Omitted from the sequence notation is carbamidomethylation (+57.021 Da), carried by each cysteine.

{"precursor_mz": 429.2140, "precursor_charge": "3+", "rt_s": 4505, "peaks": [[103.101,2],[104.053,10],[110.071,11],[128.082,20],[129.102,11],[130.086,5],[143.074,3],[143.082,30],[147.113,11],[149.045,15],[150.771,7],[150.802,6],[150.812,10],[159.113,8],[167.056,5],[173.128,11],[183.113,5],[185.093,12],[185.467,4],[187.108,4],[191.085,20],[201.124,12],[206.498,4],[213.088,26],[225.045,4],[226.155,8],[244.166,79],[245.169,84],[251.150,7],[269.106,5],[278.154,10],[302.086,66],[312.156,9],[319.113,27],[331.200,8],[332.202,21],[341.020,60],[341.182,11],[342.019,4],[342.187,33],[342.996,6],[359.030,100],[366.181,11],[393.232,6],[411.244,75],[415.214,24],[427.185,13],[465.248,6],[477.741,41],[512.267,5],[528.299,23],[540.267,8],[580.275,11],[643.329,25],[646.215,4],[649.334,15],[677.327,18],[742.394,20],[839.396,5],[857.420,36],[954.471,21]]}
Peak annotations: 104.053: immonium M, 110.071: immonium H, 129.102: y1-H2O, 130.086: y1-NH3, 147.113: y1, 173.128: a2, 183.113: b2-H2O, 201.124: b2, 278.154: y2, 312.156: int PDV, 366.181: int DLH, 415.214: y3, 427.185: int PDVD, 465.248: int VDLH, 477.741: y8++, 528.299: y4, 540.267: int PDVDL, 643.329: y5, 677.327: int PDVDLH, 742.394: y6, 857.420: y7, 954.471: y8
Proposed sequence: ISMPDVDLHMK (99%)
Mods: none | Formula: C55H92N14O17S2 | Calculated monoisotopic mass: 1284.6206 Da | Precursor mass error: -0.4 ppm | Cleavages seen: 9 of 10 | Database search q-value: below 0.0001 | From protein: Neuroblast differentiation-associated protein AHNAK (AHNAK, Q09666) | Protein positions: 946-956 | Taxon: Homo sapiens | Precursor neutral mass: 1284.620 Da | Stretches of unproven order: I1-S2

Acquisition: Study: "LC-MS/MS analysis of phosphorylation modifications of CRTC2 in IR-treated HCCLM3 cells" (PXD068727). Species: Homo sapiens. Sample details: strain: HCCLM3; material: cells; treatment: ionizing irradiation; extract: CRTC2 pull-down, tryptic digest. The peptides result from digestion with trypsin. Precursors were fragmented using HCD; instrument: Orbitrap Eclipse.